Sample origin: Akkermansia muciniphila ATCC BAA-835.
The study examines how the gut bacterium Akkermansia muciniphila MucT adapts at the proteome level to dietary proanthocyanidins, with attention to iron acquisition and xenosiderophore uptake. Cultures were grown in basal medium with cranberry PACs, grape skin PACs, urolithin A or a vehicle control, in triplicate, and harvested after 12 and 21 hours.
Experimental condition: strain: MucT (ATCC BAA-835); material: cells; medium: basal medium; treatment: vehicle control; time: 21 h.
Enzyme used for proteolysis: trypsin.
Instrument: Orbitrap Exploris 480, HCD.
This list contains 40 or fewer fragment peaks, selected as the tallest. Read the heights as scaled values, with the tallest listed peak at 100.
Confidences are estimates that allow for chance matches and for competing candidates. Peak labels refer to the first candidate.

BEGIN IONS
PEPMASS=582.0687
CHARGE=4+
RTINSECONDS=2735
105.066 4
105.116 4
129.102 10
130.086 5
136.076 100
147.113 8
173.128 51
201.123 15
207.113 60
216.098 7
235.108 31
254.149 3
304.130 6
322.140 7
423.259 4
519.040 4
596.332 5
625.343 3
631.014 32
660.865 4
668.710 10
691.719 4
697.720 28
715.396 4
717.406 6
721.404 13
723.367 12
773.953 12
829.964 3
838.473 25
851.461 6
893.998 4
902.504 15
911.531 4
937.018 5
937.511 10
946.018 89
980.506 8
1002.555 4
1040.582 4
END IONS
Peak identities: 147.113 [y1 +K], 423.259 [y3 +YL], 723.367 [y6 +GNE], 851.461 [y7 +K], 980.506 [y8 +E], 660.865 [y11 2+ +RAI], 717.406 [y12 2+ +L], 773.953 [y13 2+ +I], 838.473 [y14 2+ +E], 902.504 [y15 2+ +Q], 946.018 [y16 2+ +S], 631.014 [y16 3+], 1002.555 [y17 2+ +I], 668.710 [y17 3+], 697.720 [y18 3+ +S], 721.404 [y19 3+ +A], 235.108 [b2 +YA], 322.140 [b3 +S], 129.102 [y1-H2O], 130.086 [y1-NH3], 829.964 [y14-NH3 2+], 893.998 [y15-NH3 2+], 937.018 [y16-H2O 2+], 937.511 [y16-NH3 2+], 304.130 [b3-H2O], 207.113 [a2], 173.128 [int(SI-CO)], 201.123 [int(SI)], 216.098 [int(SQ)], 136.076 [Y immonium]
Best match: YASISQEILRAIEKGNEYLK
Probability correct: 0.99
Mods: none
Theoretical neutral mass: 2324.2376 Da
Protein match: Cycloartenol synthase-like protein (Amuc_0525, B2UNZ3)
Organism: Akkermansia muciniphila
Neutral mass: 2324.246 Da
Order not shown by the fragments: R10-I12, G15-E17, Y18-L19